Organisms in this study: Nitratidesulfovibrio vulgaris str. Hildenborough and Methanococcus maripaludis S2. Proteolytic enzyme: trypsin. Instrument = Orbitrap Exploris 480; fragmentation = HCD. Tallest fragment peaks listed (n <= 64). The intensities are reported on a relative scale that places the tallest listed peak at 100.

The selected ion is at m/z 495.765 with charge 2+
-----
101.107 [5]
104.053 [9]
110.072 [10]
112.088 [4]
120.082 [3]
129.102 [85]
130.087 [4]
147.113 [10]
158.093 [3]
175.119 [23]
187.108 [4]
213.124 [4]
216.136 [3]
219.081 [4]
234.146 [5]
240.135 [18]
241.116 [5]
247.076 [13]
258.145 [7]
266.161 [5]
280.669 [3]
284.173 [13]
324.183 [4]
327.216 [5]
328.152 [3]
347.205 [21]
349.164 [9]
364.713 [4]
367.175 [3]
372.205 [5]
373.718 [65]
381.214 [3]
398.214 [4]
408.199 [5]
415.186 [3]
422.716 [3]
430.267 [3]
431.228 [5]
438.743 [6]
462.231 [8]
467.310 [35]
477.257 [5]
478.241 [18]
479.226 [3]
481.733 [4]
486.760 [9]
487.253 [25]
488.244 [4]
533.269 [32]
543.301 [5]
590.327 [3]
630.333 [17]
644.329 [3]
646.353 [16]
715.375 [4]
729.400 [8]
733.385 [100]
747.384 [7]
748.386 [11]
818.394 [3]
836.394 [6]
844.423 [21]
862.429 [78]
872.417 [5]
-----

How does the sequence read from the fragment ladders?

Neutral precursor mass: 989.515 Da, from m/z 495.765 at charge 2+.

y series, read from the C-terminus, starting from water plus a proton (19.018):
y1 175.119: +156.101 = R
y3 347.205: +172.086 = a gap (could be A + T, in either order)
y4 462.231: +115.026 = D
y5 533.269: +71.038 = A
y6 646.353: +113.084 = L/I
y7 733.385: +87.032 = S
y8 862.429: +129.044 = E
How far from the last y ion to MH+? 128.09 = K

b-ion ladder, read starting at the N-terminus, from a single proton (1.007):
b2 258.145: +257.138 = a gap (could be E + K, or R + T, in either order)
b? 644.329: +386.184 = a gap, not read here
Last b ion to whole peptide (MH+, less water): 328.18 = a gap, not read here

Result: KESLAD<172.086>R, incomplete where a mass is shown. L is written for L/I.

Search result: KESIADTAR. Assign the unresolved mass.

- TA: calculated 172.085, observed 172.086
The peptide's calculated mass is 989.514 Da.

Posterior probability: 99%
Fragment assignments: 101.11 = a1 | 112.09 = Imm-R-NH3 | 158.09 = y1-NH3 | 175.12 = y1 | 240.14 = b2-H2O | 241.12 = b2-NH3 | 258.15 = b2 | 328.15 = b3-NH3 | 347.21 = y3 | 422.72 = y8-H2O++ | 462.23 = y4 | 486.76 = prec-H2O++ | 487.25 = prec-NH3++ | 533.27 = y5 | 644.33 = b6 | 646.35 = y6 | 715.38 = y7-H2O | 733.39 = y7 | 844.42 = y8-H2O | 862.43 = y8